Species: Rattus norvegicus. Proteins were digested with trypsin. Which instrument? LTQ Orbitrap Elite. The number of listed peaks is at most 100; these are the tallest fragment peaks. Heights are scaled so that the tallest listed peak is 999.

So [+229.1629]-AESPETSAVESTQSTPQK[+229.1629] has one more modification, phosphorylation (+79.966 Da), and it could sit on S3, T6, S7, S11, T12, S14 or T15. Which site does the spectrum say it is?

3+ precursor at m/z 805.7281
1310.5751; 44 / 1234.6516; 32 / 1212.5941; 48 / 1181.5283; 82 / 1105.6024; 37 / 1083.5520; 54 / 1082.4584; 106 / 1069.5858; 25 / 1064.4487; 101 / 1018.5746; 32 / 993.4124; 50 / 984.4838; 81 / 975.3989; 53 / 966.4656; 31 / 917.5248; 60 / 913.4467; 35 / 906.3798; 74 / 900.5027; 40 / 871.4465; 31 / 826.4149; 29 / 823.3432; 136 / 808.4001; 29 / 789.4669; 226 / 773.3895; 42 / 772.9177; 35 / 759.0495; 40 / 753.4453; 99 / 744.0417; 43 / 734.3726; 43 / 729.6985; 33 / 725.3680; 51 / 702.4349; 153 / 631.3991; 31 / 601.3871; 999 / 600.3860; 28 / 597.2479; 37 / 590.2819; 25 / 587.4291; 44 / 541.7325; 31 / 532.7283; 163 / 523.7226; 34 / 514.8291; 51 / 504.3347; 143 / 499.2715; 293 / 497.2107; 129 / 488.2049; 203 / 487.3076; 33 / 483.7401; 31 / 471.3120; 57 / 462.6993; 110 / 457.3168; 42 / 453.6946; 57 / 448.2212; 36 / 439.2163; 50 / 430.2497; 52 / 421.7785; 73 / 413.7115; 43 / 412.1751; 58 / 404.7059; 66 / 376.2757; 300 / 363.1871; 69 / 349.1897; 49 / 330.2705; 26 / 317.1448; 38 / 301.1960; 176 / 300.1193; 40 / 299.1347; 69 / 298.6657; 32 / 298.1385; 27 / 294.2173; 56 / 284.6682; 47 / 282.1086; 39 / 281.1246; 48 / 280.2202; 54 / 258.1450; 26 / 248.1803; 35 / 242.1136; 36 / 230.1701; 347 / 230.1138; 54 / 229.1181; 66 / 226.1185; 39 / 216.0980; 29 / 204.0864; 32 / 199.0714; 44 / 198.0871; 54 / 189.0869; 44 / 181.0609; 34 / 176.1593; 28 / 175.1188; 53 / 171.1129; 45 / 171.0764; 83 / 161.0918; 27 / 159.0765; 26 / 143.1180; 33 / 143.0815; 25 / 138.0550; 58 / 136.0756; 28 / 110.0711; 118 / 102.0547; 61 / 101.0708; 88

Modification site S3, peptide [+229.1629]-AES[+79.9663]PETSAVESTQSTPQK[+229.1629]. On the basis of b3 at 597.2479 and b5 at 823.3432, the site that fits is S3, not T6. On the basis of b3 at 597.2479 and b5 at 823.3432, the site that fits is S3, not S7. When tested against b5 at 823.3432, b8 at 1082.4584 and b9 at 1181.5283, the placement at S3 holds and the placement at S11 does not.

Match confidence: 0.99
Marked peaks: 101.0708 is Imm-Q | 102.0547 is Imm-E | 143.1180 is int. AV-28 | 159.0765 is int. SA | 161.0918 is int. TS-28 | 171.0764 is int. TS-18 | 171.1129 is int. AV | 189.0869 is int. TS | 198.0871 is int. QS-18 | 216.0980 is int. QS | 226.1185 is int. PQ | 229.1181 is int. VE | 230.1138 is int. TQ | 230.1701 is tag ion | 258.1450 is int. SAV | 299.1347 is int. STQ-18 | 301.1960 is y3^2 | 317.1448 is int. STQ | 376.2757 is y1 | 430.2497 is b2 | 487.3076 is y2-17 | 499.2715 is b3-98 | 504.3347 is y2 | 597.2479 is b3 | 601.3871 is y3 | 702.4349 is y4 | 725.3680 is b5-98 | 789.4669 is y5 | 823.3432 is b5 | 826.4149 is b6-98 | 900.5027 is y6-17 | 906.3798 is b6-18 | 913.4467 is b7-98 | 917.5248 is y6 | 984.4838 is b8-98 | 993.4124 is b7-18 | 1018.5746 is y7 | 1064.4487 is b8-18 | 1082.4584 is b8 | 1083.5520 is b9-98 | 1105.6024 is y8 | 1181.5283 is b9 | 1212.5941 is b10-98 | 1234.6516 is y9 | 1310.5751 is b10